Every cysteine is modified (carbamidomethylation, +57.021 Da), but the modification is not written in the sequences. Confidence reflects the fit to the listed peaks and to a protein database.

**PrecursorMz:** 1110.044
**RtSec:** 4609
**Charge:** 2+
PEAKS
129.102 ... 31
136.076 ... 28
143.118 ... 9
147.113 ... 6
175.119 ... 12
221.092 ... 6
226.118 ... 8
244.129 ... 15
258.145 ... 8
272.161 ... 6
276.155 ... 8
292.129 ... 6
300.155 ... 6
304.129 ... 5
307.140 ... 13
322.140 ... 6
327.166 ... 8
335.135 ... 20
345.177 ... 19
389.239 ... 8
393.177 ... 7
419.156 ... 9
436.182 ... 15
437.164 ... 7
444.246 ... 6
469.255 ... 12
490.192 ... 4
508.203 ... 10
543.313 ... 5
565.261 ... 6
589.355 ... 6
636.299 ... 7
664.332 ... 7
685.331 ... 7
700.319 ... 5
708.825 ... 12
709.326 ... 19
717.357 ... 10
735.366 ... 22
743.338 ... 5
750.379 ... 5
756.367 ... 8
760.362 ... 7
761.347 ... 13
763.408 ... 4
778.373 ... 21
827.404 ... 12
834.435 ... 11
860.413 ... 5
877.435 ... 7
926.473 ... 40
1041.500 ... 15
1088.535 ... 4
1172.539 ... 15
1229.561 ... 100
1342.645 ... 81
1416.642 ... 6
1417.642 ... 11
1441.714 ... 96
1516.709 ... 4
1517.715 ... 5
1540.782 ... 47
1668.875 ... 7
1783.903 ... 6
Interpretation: (+43.01)-AGYTDKVVIGMDVAASEFFR (prob. 99%)
Elemental formula: C99H151N25O31S | Matched intensity: 70% | Backbone bonds with an ion: 15 of 19 | Order not shown by the fragments: A1-Y3, S16-E17
Matched peaks:
immonium Y 136.076
y1 175.119
internal-GY 221.092
internal-DK 244.129
internal-GYT-H2O 304.129
a3 307.140
internal-GYT 322.140
internal-TDK-H2O 327.166
b3 335.135
internal-TDK 345.177
b4 436.182
internal-GYTD 437.164
internal-TDKV 444.246
y3 469.255
y5 685.331
a7 750.379
y6 756.367
b7-H2O 760.362
b7-NH3 761.347
b7 778.373
y7 827.404
b8-NH3 860.413
b8 877.435
y8 926.473
y9 1041.500
y10 1172.539
y11 1229.561
y12 1342.645
y13 1441.714
y14 1540.782
y15 1668.875
y16 1783.903

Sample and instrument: Biological source: Homo sapiens. Experimental condition: clinical group: histologically normal; time: adult; material: natural killer cells; extract: basic reversed-phase peptide fractionation; method: basic reversed-phase fractionation, LTQ Orbitrap Elite; fraction: 21. Protease used: trypsin. The spectra were recorded with HCD fragmentation.